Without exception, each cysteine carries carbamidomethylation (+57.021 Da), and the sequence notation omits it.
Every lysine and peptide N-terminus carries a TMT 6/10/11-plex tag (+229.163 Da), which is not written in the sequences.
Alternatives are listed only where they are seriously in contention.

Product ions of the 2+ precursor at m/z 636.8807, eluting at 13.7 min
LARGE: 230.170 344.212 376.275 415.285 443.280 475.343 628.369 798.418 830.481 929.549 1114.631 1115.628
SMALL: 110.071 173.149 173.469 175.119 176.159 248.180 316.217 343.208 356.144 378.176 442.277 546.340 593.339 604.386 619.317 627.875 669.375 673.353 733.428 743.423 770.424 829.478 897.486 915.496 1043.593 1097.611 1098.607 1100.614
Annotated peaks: {"y1 +K": 376.275, "y2 +V": 475.343, "y3 +E": 604.386, "y4 +E": 733.428, "y5 +P": 830.481, "y6 +V": 929.549, "b1 +N": 344.212, "b2 +V": 443.280, "b4 +PE": 669.375, "b5 +E": 798.418, "b6 +V": 897.486, "a1": 316.217, "a2": 415.285, "a5": 770.424, "precursor-H2O 2+": 627.875, "precursor-NH3 2+": 628.369, "internal PEE": 356.144, "intact tag": 230.170}
Possible sequences:
- NVPEEVK - high
PTMs: only the fixed ones; Elemental formula: C51[13C]8H99N11[15N]2O17; Calculated mass: 1271.7491 Da; Order not fixed by the main ion series: none

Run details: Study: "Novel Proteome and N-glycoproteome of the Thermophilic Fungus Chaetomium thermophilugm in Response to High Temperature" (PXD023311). The sample originates from Thermochaetoides thermophila. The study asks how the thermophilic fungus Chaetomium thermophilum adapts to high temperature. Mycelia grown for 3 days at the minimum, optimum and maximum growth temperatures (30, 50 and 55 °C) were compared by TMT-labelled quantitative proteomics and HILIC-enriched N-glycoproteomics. The sample: strain: CGMCC 3.17990; material: mycelium; medium: CCM medium; time: 3 days growth; temperature: 30, 50 and 55 °C mixed in one TMT set; fraction: 8. Digestion of the proteins employed trypsin. The instrument was Q Exactive Plus, and the fragmentation method was HCD.